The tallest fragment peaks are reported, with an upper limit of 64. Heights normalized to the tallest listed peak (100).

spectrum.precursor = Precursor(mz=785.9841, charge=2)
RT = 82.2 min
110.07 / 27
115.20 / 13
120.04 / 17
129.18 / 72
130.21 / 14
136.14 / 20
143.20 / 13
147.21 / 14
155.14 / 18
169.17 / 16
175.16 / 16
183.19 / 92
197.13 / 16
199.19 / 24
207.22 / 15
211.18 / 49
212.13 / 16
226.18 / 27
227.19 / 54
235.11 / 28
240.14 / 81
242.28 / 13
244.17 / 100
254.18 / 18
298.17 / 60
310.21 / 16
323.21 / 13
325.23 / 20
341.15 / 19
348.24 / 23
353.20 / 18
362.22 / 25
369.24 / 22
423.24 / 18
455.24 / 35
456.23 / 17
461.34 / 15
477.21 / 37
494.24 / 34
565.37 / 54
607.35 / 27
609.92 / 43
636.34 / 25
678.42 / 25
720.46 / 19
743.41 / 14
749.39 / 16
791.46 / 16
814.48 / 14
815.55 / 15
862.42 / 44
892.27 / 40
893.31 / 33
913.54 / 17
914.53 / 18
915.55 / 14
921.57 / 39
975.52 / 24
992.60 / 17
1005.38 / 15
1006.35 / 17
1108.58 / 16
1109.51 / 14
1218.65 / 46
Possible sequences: {"AAPLPEAPVIIAAIPK": 0.90}
PTMs: none
Chemical formula: C75H127N17O19
Precursor error: +2.7 ppm
Share of listed intensity explained: 31%
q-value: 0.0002
Measured neutral mass: 1569.954 Da
Stretches of unproven order: P5-E6, P8-I14
Ion assignments: 244.17 y2, 240.14 b3, 129.18 y1-H2O, 1218.65 y12, 609.92 y12²⁺, 921.57 y9, 226.18 y2-H2O, 975.52 y10-NH3, 325.23 a4, 353.20 b4, 992.60 y10, 461.34 y9²⁺, 147.21 y1, 143.20 b2, 115.20 a2

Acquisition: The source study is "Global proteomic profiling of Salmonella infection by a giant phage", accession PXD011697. Organism: Salmonella phage SPN3US. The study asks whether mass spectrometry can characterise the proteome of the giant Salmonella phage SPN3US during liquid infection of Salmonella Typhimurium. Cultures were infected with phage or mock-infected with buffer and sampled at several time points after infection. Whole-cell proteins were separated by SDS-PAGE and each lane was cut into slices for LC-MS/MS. Sample conditions: material: cells; medium: M9CA medium with glucose. The digestion used trypsin. For these measurements the instrument was Orbitrap Fusion Lumos. The fragment scans are low resolution (about ±0.5 m/z).